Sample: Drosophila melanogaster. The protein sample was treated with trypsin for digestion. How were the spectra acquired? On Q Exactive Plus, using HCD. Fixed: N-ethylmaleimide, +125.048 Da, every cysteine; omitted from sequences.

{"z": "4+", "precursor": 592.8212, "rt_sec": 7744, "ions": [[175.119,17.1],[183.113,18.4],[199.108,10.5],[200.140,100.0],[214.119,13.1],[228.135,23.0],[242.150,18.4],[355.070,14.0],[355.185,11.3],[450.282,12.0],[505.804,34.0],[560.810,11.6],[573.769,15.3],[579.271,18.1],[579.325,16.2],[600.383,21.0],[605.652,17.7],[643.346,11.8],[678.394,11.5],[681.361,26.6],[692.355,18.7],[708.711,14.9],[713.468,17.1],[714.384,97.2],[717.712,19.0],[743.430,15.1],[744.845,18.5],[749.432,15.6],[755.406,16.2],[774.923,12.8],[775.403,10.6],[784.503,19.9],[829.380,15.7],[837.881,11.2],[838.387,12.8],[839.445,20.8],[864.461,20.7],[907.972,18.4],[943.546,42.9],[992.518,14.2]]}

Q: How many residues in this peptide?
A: Length: 20 residues.

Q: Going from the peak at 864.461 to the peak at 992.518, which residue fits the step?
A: gap=128.057; residue=glutamine (Q); residue mass=128.059

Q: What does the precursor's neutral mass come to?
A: In daltons, 2367.256, from (m/z − 1.00728) × 4.

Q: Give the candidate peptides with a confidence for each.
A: {"NIVNLHEIVTDKQDAVEFRK": "confident"}

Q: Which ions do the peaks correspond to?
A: 200.140 is a2, 214.119 is internal VN, 228.135 is b2, 450.282 is y3, 560.810 is y9 2+, 579.325 is y4, 605.652 is y15 3+, 643.346 is y16 3+, 678.394 is y5, 681.361 is y17 3+, 714.384 is y18 3+, 749.432 is y6, 774.923 is y13 2+, 839.445 is y14 2+, 864.461 is y7, 907.972 is y15 2+, 992.518 is y8

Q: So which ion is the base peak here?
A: m/z 200.140 represents a2, namely the first 2 residues (NI), charge 1+, minus CO.

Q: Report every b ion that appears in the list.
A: b2.

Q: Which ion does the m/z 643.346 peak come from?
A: m/z 643.346 is identified as y16 3+, representing the last 16 residues (LHEIVTDKQDAVEFRK), charge 3+.

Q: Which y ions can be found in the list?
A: y3, y4, y5, y6, y7, y8, y9, y13, y14, y15, y16, y17 and y18.